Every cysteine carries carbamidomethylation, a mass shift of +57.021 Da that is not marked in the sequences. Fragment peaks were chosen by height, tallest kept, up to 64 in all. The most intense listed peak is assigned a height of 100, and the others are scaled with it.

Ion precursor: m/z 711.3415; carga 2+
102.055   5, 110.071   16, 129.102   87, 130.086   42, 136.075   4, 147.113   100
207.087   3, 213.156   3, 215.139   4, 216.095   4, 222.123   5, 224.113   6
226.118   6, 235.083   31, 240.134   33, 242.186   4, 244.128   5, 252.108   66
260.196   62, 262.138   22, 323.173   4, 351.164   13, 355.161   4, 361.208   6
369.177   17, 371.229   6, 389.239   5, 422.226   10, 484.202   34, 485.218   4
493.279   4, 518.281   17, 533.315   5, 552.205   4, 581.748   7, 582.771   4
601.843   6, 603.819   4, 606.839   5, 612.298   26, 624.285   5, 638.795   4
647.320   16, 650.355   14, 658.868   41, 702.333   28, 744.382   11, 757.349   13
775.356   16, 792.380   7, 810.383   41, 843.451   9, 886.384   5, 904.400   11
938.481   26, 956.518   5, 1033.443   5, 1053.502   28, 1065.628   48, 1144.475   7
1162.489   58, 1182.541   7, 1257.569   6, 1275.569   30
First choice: (pyro)-QKEDKYEEEIK 99%
Molecular formula: C62H96N14O24; Calculated monoisotopic mass: 1420.6722 Da; Explained intensity: 69%; Bonds covered: 9 of 10; Source protein: Tropomyosin alpha-3 chain (TPM3, P06753); Precursor neutral mass: 1420.668 Da; Stretches of unproven order: Q1-K2
Peaks accounted for: y1+ = 147.11, y2+ = 260.20, y3+ = 389.24, y4+ = 518.28, y5+ = 647.32, y6+ = 810.38, y7+ = 938.48, y8+ = 1053.50, y9+ = 1182.54, b2+ = 240.13, b3+ = 369.18, b4+ = 484.20, b5+ = 612.30, b6+ = 775.36, b7+ = 904.40, b8+ = 1033.44, b9+ = 1162.49, b9++ = 581.75, b10+ = 1275.57, y1-H2O+ = 129.10, y1-NH3+ = 130.09, y2-H2O+ = 242.19, y3-H2O+ = 371.23, y6-H2O+ = 792.38, y9-H2O++ = 582.77, b2-H2O+ = 222.12, b3-H2O+ = 351.16, b6-H2O+ = 757.35, b7-H2O+ = 886.38, b9-H2O+ = 1144.48, b10-H2O+ = 1257.57, precursor-H2O++ = 702.33, int. DK = 244.13, E immonium = 102.06, Y immonium = 136.08

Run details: This sample is of Homo sapiens origin. The sample: run type: fraction series; strain: Hep3B; material: cells; health: hepatocellular carcinoma; method: Q Exactive, data-dependent LC-MS/MS; fraction: fraction 4. Fragmentation technique: HCD.